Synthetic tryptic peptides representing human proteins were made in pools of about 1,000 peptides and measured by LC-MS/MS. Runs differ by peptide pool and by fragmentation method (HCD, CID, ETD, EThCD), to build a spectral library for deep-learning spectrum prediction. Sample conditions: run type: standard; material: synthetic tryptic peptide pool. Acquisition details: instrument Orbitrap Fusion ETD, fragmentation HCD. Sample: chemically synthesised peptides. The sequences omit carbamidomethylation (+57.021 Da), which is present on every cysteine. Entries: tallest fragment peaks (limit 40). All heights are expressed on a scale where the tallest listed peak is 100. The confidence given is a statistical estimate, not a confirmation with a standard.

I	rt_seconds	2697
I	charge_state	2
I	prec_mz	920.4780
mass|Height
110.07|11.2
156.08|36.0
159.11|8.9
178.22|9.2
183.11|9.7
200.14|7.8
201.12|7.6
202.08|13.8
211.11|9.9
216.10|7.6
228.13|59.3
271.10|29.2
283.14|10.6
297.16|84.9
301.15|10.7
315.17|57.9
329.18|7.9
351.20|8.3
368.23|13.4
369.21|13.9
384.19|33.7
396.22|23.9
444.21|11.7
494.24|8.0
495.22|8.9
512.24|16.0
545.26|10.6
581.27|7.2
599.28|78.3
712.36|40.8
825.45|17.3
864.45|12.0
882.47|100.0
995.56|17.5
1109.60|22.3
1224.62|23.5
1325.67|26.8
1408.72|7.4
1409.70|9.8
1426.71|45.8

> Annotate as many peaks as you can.
156.08 y1 +H
271.10 y2 +D
384.19 y3 +L
512.24 y4 +Q
599.28 y5 +S
712.36 y6 +L
825.45 y7 +L
882.47 y8 +G
995.56 y9 +I
1109.60 y10 +N
1224.62 y11 +D
1325.67 y12 +T
1426.71 y13 +T
228.13 b2 +IN
315.17 b3 +S
494.24 y4-H2O
495.22 y4-NH3
581.27 y5-H2O
864.45 y8-H2O
1408.72 y13-H2O
1409.70 y13-NH3
211.11 b2-NH3
297.16 b3-H2O
396.22 b4-H2O
200.14 a2
183.11 VT-H2O internal
201.12 VT internal
202.08 NS internal
216.10 SQ internal
283.14 NSV-H2O internal
301.15 NSV internal
329.18 LSQ internal
444.21 TDNI internal
110.07 Imm-H

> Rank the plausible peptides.
INSVTTDNIGLLSQLDH
Confidence in the match: 99%

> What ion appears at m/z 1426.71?
Assignment for m/z 1426.71: y13, i.e. the last 13 residues (TTDNIGLLSQLDH), charge 1+.

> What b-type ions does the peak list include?
b2 and b3.

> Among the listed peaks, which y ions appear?
y1, y2, y3, y4, y5, y6, y7, y8, y9, y10, y11, y12 and y13.

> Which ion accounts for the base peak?
Identity of m/z 882.47: y8 - the last 8 residues (GLLSQLDH), charge 1+.